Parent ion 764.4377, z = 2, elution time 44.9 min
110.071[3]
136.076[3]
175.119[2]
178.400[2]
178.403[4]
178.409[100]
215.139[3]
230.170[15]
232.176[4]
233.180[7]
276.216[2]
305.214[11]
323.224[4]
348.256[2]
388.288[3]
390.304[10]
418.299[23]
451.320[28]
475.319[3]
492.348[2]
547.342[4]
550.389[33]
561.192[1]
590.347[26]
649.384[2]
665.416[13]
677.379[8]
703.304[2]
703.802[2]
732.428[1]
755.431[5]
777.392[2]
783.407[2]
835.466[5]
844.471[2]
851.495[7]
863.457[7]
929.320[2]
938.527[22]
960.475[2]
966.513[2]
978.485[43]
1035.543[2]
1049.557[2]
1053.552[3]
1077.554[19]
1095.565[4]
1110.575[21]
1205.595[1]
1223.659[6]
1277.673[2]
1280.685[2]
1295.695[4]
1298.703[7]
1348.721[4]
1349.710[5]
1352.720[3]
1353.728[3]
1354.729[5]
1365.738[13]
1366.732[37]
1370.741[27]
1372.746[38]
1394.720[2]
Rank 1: [TMTpro]-LGDSWDVK[TMTpro]
ID confidence: 0.99
Molecular formula: C57[13C]14H112N12[15N]4O20
Theoretical neutral mass: 1526.8590 Da
Bond coverage: 7 of 7
Protein match: Pancreatic adenocarcinoma up-regulated factor (ZG16B, Q96DA0)
Protein positions: 57-64
Protein's organism: Homo sapiens
Residues the ladder does not order: none
Annotation: 305.214 is cleaved tag; 390.304 is a1; 418.299 is b1; 451.320 is y1; 475.319 is b2; 550.389 is y2; 590.347 is b3; 649.384 is a4; 665.416 is y3; 677.379 is b4; 755.431 is prec-H2O(2+); 835.466 is a5; 851.495 is y4; 863.457 is b5; 938.527 is y5; 960.475 is b6-H2O; 978.485 is b6; 1035.543 is y6-H2O; 1049.557 is a7; 1053.552 is y6; 1077.554 is b7; 1110.575 is y7

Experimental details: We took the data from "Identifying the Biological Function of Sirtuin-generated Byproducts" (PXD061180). The sample originates from Homo sapiens. Conditions of this sample: strain: HCT116; material: cell lysate; extract: soluble fraction after 48-58 °C heat gradient; multiplexed treatments: water control, O-acetyl-ADP-ribose, ADP-ribose, nicotinamide, NAD, AMP (1 mM each). The proteins were cleaved with trypsin. Peptides were fragmented with HCD and the spectra were recorded on Orbitrap Fusion Lumos.